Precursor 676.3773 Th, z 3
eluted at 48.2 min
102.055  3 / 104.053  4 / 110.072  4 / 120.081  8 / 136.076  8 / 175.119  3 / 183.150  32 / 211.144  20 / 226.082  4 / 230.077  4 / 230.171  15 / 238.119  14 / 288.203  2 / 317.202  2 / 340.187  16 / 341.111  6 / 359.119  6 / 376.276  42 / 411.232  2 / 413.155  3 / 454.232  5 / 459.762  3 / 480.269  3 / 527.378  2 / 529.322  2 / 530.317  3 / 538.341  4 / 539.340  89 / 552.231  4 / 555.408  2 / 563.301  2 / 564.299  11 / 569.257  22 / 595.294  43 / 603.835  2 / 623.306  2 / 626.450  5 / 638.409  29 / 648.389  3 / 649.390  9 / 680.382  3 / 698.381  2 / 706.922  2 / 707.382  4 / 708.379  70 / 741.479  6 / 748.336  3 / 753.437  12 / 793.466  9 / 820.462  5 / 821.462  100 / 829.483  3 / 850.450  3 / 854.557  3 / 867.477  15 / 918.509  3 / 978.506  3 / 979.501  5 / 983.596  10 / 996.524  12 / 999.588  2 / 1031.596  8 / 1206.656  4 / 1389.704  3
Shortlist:
  (tmt)-SYDLLPIENDVYK(tmt) - 99%
PTMs: a TMT 6/10/11-plex tag on the N-terminus and a TMT 6/10/11-plex tag on K13
Elemental formula: C88[13C]8H149N17[15N]2O28
Calculated monoisotopic mass: 2026.1029 Da
Error: +3.6 ppm
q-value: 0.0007
Peptide ends: one end was not made by the enzyme
Annotated peaks: 376.276 = y1+, 539.340 = y2+, 638.409 = y3+, 753.437 = y4+, 867.477 = y5+, 996.524 = y6+, 1206.656 = y8+, 603.835 = y8++, 317.202 = b1+, 480.269 = b2+, 595.294 = b3+, 708.379 = b4+, 821.462 = b5+, 918.509 = b6+, 1031.596 = b7+, 1389.704 = b10+, 850.450 = y5-NH3+, 978.506 = y6-H2O+, 979.501 = y6-NH3+, 680.382 = a4+, 793.466 = a5+, 183.150 = LP-CO internal, 211.144 = LP internal, 230.077 = ND internal, 340.187 = PIE internal, 341.111 = END-H2O internal, 359.119 = END internal, 454.232 = PIEN internal, 569.257 = PIEND internal, 102.055 = immonium E, 136.076 = immonium Y, 230.171 = cleaved tag

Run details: Sample origin: Rattus norvegicus. The sample: material: adenohypophysis; multiplexed conditions: negative control and GnRH (gonadorelin) treated. Protease used: trypsin. The instrument in this experiment was Q Exactive HF; ions were fragmented by HCD.